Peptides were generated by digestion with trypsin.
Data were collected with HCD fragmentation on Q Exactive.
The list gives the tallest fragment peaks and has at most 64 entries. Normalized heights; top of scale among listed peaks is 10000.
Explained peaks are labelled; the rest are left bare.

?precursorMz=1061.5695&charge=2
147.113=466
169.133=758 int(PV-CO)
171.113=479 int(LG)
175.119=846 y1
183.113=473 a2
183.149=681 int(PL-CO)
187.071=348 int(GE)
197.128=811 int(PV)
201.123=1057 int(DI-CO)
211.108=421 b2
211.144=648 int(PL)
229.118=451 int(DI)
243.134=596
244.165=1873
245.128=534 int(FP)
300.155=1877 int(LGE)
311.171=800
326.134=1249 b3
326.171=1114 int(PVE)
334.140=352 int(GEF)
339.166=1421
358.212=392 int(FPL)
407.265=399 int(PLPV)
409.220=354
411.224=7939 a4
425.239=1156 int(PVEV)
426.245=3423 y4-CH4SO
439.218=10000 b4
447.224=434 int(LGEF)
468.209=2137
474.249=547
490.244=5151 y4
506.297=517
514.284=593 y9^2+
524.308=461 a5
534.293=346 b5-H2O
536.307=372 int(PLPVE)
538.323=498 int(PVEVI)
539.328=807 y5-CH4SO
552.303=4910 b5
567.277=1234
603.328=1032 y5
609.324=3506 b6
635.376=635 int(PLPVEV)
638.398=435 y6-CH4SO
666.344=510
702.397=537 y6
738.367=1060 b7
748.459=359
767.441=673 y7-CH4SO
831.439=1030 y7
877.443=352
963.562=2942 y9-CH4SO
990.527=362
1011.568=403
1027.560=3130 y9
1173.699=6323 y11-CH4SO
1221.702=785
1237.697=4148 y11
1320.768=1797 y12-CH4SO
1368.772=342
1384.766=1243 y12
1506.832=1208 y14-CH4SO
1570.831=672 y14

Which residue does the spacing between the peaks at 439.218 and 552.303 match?
Spacing 113.085 -> leucine or isoleucine (L/I), residue mass 113.084.

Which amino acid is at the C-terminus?
That is arginine (R).

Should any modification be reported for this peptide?
Affirmative: cyclisation to pyroglutamate on the N-terminus and oxidation on M17.

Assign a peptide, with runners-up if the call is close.
(-17.03)-QVDILGEFPLPVEVIPM(+15.99)AR [almost certain]

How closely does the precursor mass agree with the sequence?
Calculation gives m/z 1061.5663, hence an error of +3.0 ppm.